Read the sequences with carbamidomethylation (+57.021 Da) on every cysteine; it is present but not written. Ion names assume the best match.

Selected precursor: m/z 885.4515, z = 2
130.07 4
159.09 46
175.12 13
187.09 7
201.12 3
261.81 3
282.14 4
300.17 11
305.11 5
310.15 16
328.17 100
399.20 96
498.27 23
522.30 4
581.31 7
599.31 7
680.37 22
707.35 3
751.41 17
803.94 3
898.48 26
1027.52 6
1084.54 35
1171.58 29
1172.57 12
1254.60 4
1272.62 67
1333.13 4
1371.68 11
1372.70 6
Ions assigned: W immonium at 159.09, y(1) at 175.12, VT internal at 201.12, a(2) at 300.17, b(2)-18 at 310.15, b(2) at 328.17, b(3) at 399.20, b(4) at 498.27, y(4) at 522.30, b(5)-18 at 581.31, b(5) at 599.31, y(6) at 680.37, y(7) at 751.41, y(8) at 898.48, y(9) at 1027.52, y(10) at 1084.54, y(11) at 1171.58, y(12)-18 at 1254.60, y(12) at 1272.62, y(13) at 1371.68
Candidate: (fo)-LWAVTSGEFAGTTFVR
Estimated probability: 90%
PTMs: formylation on the N-terminus; Calculated mass: 1768.8784 Da; Precursor mass error: +5.7 ppm; Matched intensity: 91%; Bond coverage: 11 of 15; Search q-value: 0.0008; Observed mass: 1768.888 Da; Order not shown by the fragments: L1-W2, G11-T12, T13-V15

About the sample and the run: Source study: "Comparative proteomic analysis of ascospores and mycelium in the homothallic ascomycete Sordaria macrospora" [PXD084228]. The material is from Sordaria macrospora. Conditions of this sample: genotype: wild type; medium: SWG medium. Enzyme: trypsin. Spectra were acquired by HCD fragmentation; the instrument was Q Exactive HF.